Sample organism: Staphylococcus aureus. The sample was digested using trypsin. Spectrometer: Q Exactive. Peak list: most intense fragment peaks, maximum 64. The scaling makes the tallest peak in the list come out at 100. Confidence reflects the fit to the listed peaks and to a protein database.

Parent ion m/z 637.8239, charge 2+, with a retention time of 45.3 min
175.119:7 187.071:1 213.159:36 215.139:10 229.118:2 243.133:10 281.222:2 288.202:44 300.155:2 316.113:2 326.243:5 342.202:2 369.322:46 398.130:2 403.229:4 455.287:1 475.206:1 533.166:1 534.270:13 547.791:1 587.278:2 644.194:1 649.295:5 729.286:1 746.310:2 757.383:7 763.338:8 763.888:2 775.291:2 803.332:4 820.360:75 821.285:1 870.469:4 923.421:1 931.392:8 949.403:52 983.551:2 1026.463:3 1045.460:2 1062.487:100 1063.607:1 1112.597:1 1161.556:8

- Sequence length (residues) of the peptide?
  A total of 11 residues.

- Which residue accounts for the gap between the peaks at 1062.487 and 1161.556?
  A difference of 99.069 is observed; it matches valine (V), residue mass 99.068.

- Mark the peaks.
  175.12 y1, 288.20 y2, 403.23 y3, 534.27 y4, 649.30 y5, 763.34 y6, 820.36 y7, 949.40 y8, 475.21 y8(2+), 1062.49 y9, 1161.56 y10, 213.16 b2, 326.24 b3, 455.29 b4, 746.31 y6-NH3, 803.33 y7-NH3, 931.39 y8-H2O, 1045.46 y9-NH3, 187.07 internal EG, 215.14 internal LE-CO, 229.12 internal DI, 243.13 internal LE, 300.16 internal LEG, 342.20 internal VLE

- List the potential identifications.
  IVLEGNDMDIR 0.99

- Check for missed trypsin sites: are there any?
  Zero missed sites.

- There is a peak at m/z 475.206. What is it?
  The peak at m/z 475.206 belongs to y8(2+), i.e. the last 8 residues (EGNDMDIR), charge 2+.